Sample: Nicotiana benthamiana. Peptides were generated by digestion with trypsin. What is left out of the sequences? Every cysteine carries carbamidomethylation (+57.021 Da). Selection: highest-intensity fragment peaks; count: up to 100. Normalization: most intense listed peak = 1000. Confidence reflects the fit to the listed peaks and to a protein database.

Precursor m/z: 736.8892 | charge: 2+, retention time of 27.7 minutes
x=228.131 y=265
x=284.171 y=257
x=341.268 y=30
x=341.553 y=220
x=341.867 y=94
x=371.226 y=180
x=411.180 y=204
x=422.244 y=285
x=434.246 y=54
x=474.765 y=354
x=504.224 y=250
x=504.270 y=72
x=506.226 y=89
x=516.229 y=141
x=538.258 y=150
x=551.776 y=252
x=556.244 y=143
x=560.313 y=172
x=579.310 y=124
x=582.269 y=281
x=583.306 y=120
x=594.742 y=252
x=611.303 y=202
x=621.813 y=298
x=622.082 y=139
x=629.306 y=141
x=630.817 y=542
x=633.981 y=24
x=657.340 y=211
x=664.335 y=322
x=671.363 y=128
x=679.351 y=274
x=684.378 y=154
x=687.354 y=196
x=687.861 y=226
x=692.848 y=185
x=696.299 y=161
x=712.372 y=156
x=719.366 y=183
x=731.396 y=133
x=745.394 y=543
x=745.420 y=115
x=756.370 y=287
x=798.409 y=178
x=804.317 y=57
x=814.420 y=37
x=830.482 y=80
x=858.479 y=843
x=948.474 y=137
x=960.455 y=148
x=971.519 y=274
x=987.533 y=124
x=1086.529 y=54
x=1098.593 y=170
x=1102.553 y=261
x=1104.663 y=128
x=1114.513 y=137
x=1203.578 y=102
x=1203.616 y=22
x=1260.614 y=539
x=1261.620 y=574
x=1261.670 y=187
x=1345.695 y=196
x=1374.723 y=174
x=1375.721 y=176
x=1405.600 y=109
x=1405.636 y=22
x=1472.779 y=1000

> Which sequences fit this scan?
VLGTDELNAYLHK, 99%

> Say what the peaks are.
  858.479 y7
  1261.620 y11 13C
  745.394 y6
  630.817 y11^2+
  1260.614 y11
  621.813 y11-18^2+
  1102.553 y9
  284.171 y2
  551.776 y9^2+
  687.861 y12^2+ 13C
  687.354 y12^2+
  371.226 b4
  560.313 y4
  987.533 y8
  1203.616 y10